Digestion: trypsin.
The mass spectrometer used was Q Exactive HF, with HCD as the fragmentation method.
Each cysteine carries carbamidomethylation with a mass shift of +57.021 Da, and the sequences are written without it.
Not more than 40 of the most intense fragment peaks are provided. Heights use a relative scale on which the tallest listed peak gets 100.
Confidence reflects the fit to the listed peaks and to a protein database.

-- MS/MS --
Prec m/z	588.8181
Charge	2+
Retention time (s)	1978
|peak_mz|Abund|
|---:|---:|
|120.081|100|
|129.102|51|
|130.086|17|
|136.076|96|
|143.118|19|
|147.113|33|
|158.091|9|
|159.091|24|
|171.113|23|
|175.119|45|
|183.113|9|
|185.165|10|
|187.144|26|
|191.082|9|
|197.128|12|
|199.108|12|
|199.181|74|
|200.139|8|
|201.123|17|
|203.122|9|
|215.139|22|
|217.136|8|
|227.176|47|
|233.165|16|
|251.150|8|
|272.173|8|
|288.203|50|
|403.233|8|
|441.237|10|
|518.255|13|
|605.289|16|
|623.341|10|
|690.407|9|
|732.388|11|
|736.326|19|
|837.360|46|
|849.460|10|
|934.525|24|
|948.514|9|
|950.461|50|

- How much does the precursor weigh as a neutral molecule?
  1175.622 Da, from (m/z − 1.00728) × 2.

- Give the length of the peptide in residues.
  Length: 10 residues.

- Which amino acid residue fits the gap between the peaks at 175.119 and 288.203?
  The gap amounts to 113.084; the matching residue is leucine or isoleucine (L/I) at residue mass 113.084.

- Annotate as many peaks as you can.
  199.18 = a2, 288.20 = y2, 950.46 = y8, 227.18 = b2, 175.12 = y1, 736.33 = y6, 605.29 = y5, 518.26 = y4, 158.09 = y1-NH3, 403.23 = y3

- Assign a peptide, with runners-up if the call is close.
  LLLTMSDDIR
ID confidence: firm, 99%

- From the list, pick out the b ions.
  b2.

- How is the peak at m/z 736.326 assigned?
  m/z 736.326 is due to y6, that is, the last 6 residues (MSDDIR), charge 1+.